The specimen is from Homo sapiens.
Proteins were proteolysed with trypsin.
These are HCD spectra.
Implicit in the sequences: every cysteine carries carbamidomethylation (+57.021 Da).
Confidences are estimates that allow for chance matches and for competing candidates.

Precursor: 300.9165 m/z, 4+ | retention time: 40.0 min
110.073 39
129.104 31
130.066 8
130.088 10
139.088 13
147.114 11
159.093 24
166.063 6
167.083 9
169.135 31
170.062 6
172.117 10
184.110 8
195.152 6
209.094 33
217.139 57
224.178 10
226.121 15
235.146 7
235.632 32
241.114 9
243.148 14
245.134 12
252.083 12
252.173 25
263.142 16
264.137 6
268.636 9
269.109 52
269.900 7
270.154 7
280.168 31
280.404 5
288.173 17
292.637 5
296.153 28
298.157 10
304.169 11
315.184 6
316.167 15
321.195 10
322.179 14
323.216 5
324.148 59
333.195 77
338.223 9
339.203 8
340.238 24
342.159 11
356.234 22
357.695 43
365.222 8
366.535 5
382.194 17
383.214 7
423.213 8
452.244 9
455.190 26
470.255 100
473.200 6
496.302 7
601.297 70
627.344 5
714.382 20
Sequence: NKLMIMHWK, 0.99
Modifications: none; Chemical formula: C55H89N15O11S2; Error: +5.1 ppm; Precursor neutral mass: 1199.637 Da
Explained peaks: 470.255 = y3, 333.195 = y2, 601.297 = y4, 324.148 = internal-HW, 217.139 = internal-LM-CO, 269.109 = internal-MH, 357.695 = y5^2, 110.073 = imm(H), 235.632 = y3^2, 129.104 = y1-H2O, 296.153 = internal-HW-CO, 455.190 = internal-MHW, 159.093 = imm(W), 356.234 = b3, 714.382 = y5, 382.194 = internal-IMH, 226.121 = b2-NH3, 316.167 = y2-NH3, 243.148 = b2, 245.134 = internal-LM, 147.114 = y1, 130.088 = y1-NH3, 452.244 = y3-H2O, 338.223 = b3-H2O, 241.114 = internal-MH-CO, 339.203 = b3-NH3, 423.213 = y6^2, 315.184 = y2-H2O, 292.637 = y4-NH3^2